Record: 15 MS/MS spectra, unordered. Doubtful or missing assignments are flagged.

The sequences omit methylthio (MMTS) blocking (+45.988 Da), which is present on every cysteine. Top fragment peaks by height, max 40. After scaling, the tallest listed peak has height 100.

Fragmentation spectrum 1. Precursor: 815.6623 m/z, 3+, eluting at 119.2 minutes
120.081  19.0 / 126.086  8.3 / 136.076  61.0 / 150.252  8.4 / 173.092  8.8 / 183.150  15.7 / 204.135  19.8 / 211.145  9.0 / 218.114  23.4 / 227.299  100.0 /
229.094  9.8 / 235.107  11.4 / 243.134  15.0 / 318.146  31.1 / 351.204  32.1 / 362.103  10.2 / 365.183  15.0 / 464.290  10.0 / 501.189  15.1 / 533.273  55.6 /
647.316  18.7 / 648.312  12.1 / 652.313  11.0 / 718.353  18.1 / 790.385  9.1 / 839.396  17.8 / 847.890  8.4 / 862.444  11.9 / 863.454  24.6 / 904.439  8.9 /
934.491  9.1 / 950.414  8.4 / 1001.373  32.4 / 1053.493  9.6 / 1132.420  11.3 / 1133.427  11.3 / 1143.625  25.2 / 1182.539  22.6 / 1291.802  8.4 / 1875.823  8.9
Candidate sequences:
#1 GGFHGGGGSGDDMMDDLDEMIFGK - 90%
Calculated mass: 2443.9719 Da | Bond coverage: 7 of 23 | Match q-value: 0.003 | Order not shown by the fragments: G1-D12, D15-L17, D18-M20, G23-K24
Labelled peaks: 1001.373: b12, 351.204: y3, 1182.539: y10, 204.135: y2, 120.081: F immonium, 839.396: y7, 501.189: b12++, 1133.427: b13 13C, 1132.420: b13, 362.103: int DDM, 464.290: y4, 229.094: int GGGG

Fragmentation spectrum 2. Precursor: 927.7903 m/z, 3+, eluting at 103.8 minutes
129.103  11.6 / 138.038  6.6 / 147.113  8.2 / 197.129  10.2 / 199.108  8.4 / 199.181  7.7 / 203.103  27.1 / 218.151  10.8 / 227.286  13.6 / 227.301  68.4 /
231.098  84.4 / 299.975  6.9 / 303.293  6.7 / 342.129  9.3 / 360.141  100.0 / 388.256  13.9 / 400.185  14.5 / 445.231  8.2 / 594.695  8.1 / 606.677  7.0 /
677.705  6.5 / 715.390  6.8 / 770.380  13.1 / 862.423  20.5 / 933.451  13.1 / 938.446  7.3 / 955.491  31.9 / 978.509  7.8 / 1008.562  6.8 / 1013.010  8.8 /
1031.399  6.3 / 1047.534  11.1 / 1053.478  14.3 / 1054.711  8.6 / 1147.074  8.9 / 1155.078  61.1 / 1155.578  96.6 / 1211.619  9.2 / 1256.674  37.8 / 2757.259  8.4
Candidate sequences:
#1 TEEIPTSNPGAFGSHPLLAPCLDGLAK - 90%
Calculated mass: 2780.3513 Da | Bond coverage: 10 of 26 | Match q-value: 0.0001 | Order not shown by the fragments: T1-E2, P5-N8, P9-H15, P16-L18, P20-D23, G24-L25
Labelled peaks: 360.141: b3, 1155.578: y23++ 13C, 231.098: b2, 1155.078: y23++, 1256.674: y12, 955.491: y19++, 203.103: a2, 862.423: y8, 400.185: int PTSN, 388.256: y4, 933.451: y9, 129.103: y1-H2O, 218.151: y2, 342.129: b3-H2O, 1211.619: y24++, 199.108: int PT, 147.113: y1

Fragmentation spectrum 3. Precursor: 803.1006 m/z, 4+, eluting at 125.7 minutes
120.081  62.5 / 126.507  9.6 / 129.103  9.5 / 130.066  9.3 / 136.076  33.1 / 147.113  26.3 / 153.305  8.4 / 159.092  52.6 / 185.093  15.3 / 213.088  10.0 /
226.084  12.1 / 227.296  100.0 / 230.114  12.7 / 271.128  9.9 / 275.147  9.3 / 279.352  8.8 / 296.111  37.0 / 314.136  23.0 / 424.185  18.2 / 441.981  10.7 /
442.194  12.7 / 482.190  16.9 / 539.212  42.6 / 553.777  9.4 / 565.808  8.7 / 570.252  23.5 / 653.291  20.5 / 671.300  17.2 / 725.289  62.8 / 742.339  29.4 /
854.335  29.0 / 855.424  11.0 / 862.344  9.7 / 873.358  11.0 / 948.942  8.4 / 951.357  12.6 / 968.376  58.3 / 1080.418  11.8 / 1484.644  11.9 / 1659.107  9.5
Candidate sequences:
#1 DPTQQTAIDNFMVHELDGTQNEWGWCK - 99%
Calculated mass: 3208.3689 Da | Bond coverage: 14 of 26 | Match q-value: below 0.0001 | Order not shown by the fragments: D1-P2, D9-Q20
Labelled peaks: 725.289: y5, 120.081: F immonium, 968.376: y7, 159.092: W immonium, 539.212: y4, 296.111: y2, 742.339: b7, 854.335: y6, 147.113: y1, 570.252: b5, 314.136: b3, 653.291: b6-H2O, 424.185: b4-H2O, 671.300: b6, 482.190: y3, 185.093: a2, 230.114: int TQ, 442.194: b4, 951.357: y7-NH3, 855.424: b8, 213.088: b2, 129.103: y1-H2O

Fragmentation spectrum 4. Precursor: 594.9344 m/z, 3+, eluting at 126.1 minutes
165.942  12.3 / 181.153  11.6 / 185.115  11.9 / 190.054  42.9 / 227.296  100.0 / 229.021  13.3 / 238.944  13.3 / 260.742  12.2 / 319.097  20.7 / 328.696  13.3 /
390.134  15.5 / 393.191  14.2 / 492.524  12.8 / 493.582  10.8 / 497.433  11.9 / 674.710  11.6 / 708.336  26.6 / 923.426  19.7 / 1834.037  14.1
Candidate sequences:
#1 [Acetyl]-M[Oxidation]EAIDELSQLSDSMR - 90%
Calculated mass: 1781.7812 Da | Bond coverage: 6 of 14 | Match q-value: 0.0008 | Order not shown by the fragments: I4-L7, S8-Q9, L10-D12, S13-R15
Labelled peaks: 190.054: b1, 708.336: y6, 319.097: b2, 923.426: y8, 390.134: b3, 393.191: y3

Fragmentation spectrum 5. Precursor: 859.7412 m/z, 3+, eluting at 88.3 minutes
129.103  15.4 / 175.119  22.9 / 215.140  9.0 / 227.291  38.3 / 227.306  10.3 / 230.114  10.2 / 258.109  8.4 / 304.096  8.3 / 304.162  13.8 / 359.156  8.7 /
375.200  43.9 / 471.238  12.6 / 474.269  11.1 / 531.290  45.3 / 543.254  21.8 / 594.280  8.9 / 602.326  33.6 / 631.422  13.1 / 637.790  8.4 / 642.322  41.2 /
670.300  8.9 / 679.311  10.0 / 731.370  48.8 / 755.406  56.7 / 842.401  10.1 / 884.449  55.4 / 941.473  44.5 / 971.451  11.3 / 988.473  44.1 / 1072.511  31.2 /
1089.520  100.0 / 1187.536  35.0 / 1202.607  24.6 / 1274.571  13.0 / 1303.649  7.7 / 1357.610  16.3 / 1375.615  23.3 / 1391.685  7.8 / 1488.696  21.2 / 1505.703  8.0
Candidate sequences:
#1 RAAEDVLEGMDSTLTQEEAGVAER - 99%
Calculated mass: 2576.2024 Da | Bond coverage: 18 of 23 | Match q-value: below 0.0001 | Order not shown by the fragments: R1-D5, Q16-E17
Labelled peaks: 1089.520: y10, 755.406: b7, 884.449: b8, 731.370: y7, 531.290: y5, 941.473: b9, 988.473: y9, 375.200: y3, 642.322: b6, 1187.536: b11, 602.326: y6, 1072.511: b10, 1202.607: y11, 1375.615: b13, 175.119: y1, 543.254: b5, 1488.696: b14, 1357.610: b13-H2O, 304.162: y2, 1274.571: b12, 471.238: b9++, 971.451: y9-NH3, 474.269: y4, 230.114: int TQ, 842.401: y8-H2O, 679.311: b13-H2O++, 215.140: int TL, 359.156: int TQE, 258.109: int QE, 637.790: b12++, 304.096: int GMD, 1505.703: y14, 1303.649: y12

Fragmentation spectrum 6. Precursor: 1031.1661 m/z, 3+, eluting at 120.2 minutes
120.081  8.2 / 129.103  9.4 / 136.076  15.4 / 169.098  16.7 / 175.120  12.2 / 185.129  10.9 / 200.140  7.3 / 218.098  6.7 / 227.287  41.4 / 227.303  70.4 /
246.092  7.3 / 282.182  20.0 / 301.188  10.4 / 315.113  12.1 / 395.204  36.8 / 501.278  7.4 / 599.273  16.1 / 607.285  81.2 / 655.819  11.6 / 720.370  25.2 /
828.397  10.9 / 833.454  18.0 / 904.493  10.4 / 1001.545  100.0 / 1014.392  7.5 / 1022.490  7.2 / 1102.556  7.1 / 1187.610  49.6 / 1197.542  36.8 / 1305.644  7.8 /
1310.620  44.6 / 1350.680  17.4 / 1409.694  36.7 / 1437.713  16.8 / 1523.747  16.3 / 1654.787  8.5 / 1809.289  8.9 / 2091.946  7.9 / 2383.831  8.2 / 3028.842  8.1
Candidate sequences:
#1 ALIAALEHNCDLVNMSYGEPALLPDYGR - 90%
Calculated mass: 3090.4613 Da | Bond coverage: 15 of 27 | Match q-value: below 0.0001 | Order not shown by the fragments: A1-L2, I3-D11, G18-E19, P24-D25, Y26-G27
Labelled peaks: 1001.545: y9, 607.285: y5, 1187.610: y11, 1310.620: b12, 395.204: y3, 1197.542: b11, 1409.694: b13, 720.370: y6, 282.182: int PAL, 833.454: y7, 1350.680: y12, 1437.713: y13, 169.098: int PA, 1523.747: b14, 599.273: b11++, 136.076: Y immonium, 175.120: y1, 655.819: b12++, 185.129: b2, 904.493: y8, 1654.787: b15, 501.278: y9++, 246.092: int NM, 218.098: int NM-CO

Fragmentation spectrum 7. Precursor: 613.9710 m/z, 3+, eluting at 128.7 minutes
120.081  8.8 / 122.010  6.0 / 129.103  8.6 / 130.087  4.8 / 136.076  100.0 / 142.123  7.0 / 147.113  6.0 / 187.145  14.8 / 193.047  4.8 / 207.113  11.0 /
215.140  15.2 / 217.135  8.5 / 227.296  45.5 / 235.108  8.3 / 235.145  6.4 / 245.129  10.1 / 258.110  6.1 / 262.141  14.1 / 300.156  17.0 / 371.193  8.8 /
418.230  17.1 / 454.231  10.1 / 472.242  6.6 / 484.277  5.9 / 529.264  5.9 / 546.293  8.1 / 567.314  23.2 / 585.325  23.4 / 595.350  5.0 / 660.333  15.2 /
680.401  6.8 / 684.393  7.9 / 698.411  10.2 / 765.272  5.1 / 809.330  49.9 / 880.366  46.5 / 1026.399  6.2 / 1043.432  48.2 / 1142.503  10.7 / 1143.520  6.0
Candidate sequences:
#1 LTLADALVYACNQGVDK - 99%
Calculated mass: 1838.8907 Da | Bond coverage: 11 of 16 | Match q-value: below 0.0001 | Order not shown by the fragments: L1-T2, L3-A6, G14-V15
Labelled peaks: 136.076: Y immonium, 809.330: y7, 1043.432: y9, 880.366: y8, 585.325: b6, 567.314: b6-H2O, 418.230: y4, 300.156: int LAD, 660.333: y6, 215.140: b2, 187.145: a2, 262.141: y2, 207.113: int YA-CO, 1142.503: y10, 698.411: b7, 371.193: int LADA, 129.103: y1-H2O, 235.108: int YA, 546.293: y5, 680.401: b7-H2O, 1026.399: y9-NH3, 258.110: int ADA, 147.113: y1, 529.264: y5-NH3, 130.087: y1-NH3

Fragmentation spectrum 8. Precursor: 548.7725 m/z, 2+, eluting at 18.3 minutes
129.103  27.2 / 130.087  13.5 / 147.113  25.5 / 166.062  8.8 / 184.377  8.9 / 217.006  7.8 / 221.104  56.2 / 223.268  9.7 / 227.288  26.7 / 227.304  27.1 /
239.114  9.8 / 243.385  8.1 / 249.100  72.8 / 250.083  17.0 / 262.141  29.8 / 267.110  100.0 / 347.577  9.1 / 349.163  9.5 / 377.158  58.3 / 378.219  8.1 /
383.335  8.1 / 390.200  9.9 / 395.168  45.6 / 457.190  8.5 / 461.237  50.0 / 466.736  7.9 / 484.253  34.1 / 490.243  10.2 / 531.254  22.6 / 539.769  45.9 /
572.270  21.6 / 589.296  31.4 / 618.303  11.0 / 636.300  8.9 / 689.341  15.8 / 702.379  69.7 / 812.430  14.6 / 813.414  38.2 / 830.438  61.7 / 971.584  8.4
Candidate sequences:
#1 EHQIQAQDK - 99%
Calculated mass: 1095.5309 Da | Bond coverage: 8 of 8 | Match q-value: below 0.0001 | Order not shown by the fragments: none
Labelled peaks: 267.110: b2, 249.100: b2-H2O, 702.379: y6, 830.438: y7, 377.158: b3-H2O, 461.237: y4, 539.769: parent-H2O++, 395.168: b3, 813.414: y7-NH3, 484.253: y8++, 589.296: y5, 262.141: y2, 129.103: y1-H2O, 147.113: y1, 572.270: y5-NH3, 689.341: b6-H2O, 812.430: y7-H2O, 130.087: y1-NH3, 618.303: b5-H2O, 490.243: b4-H2O, 390.200: y3, 239.114: a2

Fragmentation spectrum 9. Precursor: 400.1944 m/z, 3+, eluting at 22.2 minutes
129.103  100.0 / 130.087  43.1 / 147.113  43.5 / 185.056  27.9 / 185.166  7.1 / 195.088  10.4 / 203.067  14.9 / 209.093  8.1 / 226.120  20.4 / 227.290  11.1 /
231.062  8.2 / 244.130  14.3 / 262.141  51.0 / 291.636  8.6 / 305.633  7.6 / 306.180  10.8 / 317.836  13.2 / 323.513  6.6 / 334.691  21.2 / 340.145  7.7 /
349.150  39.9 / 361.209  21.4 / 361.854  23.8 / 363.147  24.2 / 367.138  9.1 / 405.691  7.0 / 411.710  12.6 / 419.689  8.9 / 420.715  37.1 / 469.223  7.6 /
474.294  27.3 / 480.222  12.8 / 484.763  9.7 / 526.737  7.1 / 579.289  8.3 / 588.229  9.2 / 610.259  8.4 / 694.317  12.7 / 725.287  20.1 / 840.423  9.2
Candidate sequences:
#1 DDKGDGHLVDK - 99%
Calculated mass: 1197.5626 Da | Bond coverage: 9 of 10 | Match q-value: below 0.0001 | Order not shown by the fragments: G4-D5
Labelled peaks: 129.103: y1-H2O, 262.141: y2, 147.113: y1, 130.087: y1-NH3, 420.715: y8++, 474.294: y4, 363.147: b7++, 361.854: y10+++, 361.209: y3, 334.691: y6++, 725.287: b7, 203.067: a2, 244.130: y2-H2O, 411.710: y8-H2O++, 306.180: y5++, 195.088: int GH, 484.763: y9++, 840.423: y8, 588.229: b6, 367.138: int GDGH, 419.689: b8++, 231.062: b2, 469.223: b9++, 526.737: b10++, 323.513: y9+++

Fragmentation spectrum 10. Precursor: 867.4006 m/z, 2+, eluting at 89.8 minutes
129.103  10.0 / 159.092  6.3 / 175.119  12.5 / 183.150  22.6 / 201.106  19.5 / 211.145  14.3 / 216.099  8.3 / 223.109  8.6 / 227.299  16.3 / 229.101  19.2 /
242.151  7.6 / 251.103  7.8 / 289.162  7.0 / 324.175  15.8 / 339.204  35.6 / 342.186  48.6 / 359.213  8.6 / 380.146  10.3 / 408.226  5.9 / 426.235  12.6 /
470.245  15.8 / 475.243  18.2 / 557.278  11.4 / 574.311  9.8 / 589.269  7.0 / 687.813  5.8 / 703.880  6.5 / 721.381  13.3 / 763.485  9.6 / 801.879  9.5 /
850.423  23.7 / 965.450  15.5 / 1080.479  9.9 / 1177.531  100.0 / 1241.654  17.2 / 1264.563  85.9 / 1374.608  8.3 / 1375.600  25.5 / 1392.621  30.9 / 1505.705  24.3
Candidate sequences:
#1 MPLQSPDDEFVWNR - 99%
Calculated mass: 1732.7879 Da | Bond coverage: 13 of 13 | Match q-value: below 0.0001 | Order not shown by the fragments: none
Labelled peaks: 1177.531: y9, 1264.563: y10, 342.186: b3, 339.204: int PLQ, 1392.621: y11, 1375.600: y11-NH3, 1505.705: y12, 850.423: y6, 183.150: int PL-CO, 201.106: a2, 229.101: b2, 475.243: y3, 324.175: b3-H2O, 470.245: b4, 965.450: y7, 211.145: int PL, 721.381: y5, 426.235: int PLQS, 175.119: y1, 557.278: b5, 1080.479: y8, 574.311: y4, 801.879: y13++, 216.099: int QS, 1374.608: y11-H2O, 242.151: int LQ, 289.162: y2, 589.269: y9++, 159.092: W immonium, 687.813: y11-H2O++

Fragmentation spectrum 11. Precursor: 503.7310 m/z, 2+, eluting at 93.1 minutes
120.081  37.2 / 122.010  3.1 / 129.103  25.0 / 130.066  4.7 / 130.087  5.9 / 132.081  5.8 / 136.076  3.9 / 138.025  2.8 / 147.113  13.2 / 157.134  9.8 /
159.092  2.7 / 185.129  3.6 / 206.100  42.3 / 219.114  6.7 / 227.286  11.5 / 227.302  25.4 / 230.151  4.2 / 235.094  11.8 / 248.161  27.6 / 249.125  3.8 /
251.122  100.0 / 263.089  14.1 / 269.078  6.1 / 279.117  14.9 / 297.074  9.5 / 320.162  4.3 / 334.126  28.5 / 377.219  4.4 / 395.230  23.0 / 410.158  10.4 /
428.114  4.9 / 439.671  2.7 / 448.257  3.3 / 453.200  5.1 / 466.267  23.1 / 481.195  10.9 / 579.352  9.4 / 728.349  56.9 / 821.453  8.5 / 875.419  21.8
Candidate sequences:
#1 MFCIAFTK - 99%
Calculated mass: 1005.4486 Da | Bond coverage: 7 of 7 | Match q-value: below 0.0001 | Order not shown by the fragments: none
Labelled peaks: 251.122: a2, 728.349: y6, 120.081: F immonium, 334.126: int CIA, 248.161: y2, 129.103: y1-H2O, 466.267: y4, 395.230: y3, 875.419: y7, 279.117: b2, 263.089: int CI, 147.113: y1, 235.094: int CI-CO, 481.195: int FCIA, 410.158: int FCI, 157.134: int IA-CO, 297.074: int FC, 579.352: y5, 219.114: int AF, 269.078: int FC-CO, 130.087: y1-NH3, 428.114: b3, 377.219: y3-H2O, 320.162: int AFT, 230.151: y2-H2O, 249.125: int FT, 185.129: int IA, 448.257: y4-H2O

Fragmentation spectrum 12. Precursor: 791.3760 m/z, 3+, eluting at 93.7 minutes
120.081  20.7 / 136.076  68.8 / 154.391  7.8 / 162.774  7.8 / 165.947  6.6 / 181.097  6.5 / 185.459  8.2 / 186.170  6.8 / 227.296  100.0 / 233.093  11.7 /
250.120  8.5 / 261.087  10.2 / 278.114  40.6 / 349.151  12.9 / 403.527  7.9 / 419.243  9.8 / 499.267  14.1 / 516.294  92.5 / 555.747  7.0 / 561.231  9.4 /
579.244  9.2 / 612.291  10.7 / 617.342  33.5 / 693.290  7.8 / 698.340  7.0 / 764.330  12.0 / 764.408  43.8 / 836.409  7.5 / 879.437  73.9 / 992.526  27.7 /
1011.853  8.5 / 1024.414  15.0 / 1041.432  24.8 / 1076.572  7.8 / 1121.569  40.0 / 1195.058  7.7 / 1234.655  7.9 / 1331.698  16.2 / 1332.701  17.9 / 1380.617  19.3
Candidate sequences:
#1 YNANGYDKDPIEIDFTPPFR - 99%
Calculated mass: 2371.1121 Da | Bond coverage: 11 of 19 | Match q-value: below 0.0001 | Order not shown by the fragments: Y1-N2, N4-D9, P18-R20
Labelled peaks: 516.294: y4, 879.437: y7, 136.076: Y immonium, 764.408: y6, 278.114: b2, 1121.569: y9, 617.342: y5, 992.526: y8, 1041.432: b9, 120.081: F immonium, 1380.617: b12, 1332.701: y11 13C, 1331.698: y11, 1024.414: b9-NH3, 499.267: y4-NH3, 349.151: b3, 261.087: b2-NH3, 419.243: y3, 561.231: b10-NH3++, 250.120: a2, 1234.655: y10, 836.409: y14-H2O++

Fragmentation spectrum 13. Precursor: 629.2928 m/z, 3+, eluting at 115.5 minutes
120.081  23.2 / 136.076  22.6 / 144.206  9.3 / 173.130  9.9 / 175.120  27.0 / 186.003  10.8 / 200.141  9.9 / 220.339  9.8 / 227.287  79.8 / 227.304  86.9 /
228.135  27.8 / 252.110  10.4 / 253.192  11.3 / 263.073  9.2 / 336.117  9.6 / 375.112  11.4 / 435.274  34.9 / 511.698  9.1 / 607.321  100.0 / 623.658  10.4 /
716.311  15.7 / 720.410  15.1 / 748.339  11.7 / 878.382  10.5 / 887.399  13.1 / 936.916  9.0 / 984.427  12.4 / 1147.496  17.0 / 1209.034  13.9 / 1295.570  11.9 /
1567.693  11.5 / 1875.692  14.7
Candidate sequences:
#1 ININHFYDCLGDFIR - 99%
Calculated mass: 1884.8651 Da | Bond coverage: 8 of 14 | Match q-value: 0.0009 | Order not shown by the fragments: I1-N2, I3-N4, H5-F6, D8-C9, G11-D12, F13-I14
Labelled peaks: 607.321: y5, 435.274: y3, 228.135: b2, 175.120: y1, 120.081: F immonium, 136.076: Y immonium, 1147.496: y9, 716.311: y11++, 720.410: y6, 984.427: y8, 878.382: y14-NH3++, 252.110: int NH, 200.141: a2

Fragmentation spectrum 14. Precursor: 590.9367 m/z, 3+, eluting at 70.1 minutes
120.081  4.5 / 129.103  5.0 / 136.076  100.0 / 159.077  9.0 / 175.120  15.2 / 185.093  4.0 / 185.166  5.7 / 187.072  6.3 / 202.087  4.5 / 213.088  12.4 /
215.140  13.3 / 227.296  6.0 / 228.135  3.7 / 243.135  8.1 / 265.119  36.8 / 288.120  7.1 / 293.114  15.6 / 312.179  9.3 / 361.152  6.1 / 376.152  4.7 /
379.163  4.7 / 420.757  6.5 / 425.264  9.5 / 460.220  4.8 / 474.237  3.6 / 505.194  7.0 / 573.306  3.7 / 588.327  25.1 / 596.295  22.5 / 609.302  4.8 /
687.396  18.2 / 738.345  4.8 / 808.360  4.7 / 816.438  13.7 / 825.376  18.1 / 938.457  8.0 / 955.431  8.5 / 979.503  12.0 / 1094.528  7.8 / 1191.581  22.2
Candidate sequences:
#1 YETGEPDYEVYLHR - 99%
Calculated mass: 1769.7897 Da | Bond coverage: 10 of 13 | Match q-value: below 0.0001 | Order not shown by the fragments: Y1-E2, T3-E5
Labelled peaks: 136.076: Y immonium, 265.119: a2, 588.327: y4, 596.295: y9++, 1191.581: y9, 687.396: y5, 293.114: b2, 175.120: y1, 816.438: y6, 213.088: int PD, 979.503: y7, 425.264: y3, 312.179: y2, 159.077: int TG, 1094.528: y8, 288.120: int ETG, 505.194: int EPDY, 187.072: int GE, 376.152: b3-H2O, 185.093: int PD-CO

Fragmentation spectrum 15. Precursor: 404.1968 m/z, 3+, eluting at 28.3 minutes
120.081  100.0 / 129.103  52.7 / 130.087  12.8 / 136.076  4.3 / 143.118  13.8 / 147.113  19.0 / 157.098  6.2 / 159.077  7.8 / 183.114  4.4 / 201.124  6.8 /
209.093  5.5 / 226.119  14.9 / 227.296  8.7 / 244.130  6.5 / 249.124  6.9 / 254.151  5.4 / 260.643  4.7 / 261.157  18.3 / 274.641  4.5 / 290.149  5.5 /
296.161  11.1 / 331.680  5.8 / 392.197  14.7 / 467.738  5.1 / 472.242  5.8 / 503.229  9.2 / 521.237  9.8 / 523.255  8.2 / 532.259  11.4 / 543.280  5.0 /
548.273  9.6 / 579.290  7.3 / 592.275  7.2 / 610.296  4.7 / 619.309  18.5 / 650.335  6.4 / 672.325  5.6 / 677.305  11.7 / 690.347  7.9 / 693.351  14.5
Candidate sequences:
#1 DAVYVAGQMEK - 75%
#2 another sequence or form - 25%
Labelled peaks: 129.103: y1-H2O, 147.113: y1, 619.309: b6, 130.087: y1-NH3, 548.273: b5, 159.077: a2, 592.275: y5, 136.076: Y immonium

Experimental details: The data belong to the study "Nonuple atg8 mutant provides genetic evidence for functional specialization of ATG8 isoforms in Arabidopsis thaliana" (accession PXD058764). The sample originates from Arabidopsis thaliana. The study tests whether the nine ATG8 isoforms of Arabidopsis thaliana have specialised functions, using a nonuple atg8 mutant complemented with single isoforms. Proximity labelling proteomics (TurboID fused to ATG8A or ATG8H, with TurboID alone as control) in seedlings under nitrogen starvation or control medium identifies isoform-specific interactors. Conditions of this sample: strain: Col-0; material: seedlings, 7-day-old; extract: streptavidin pull-down of biotinylated proteins, on-bead trypsin digest. Proteins were proteolysed with trypsin. The instrument in this experiment was Orbitrap Exploris 480; ions were fragmented by HCD.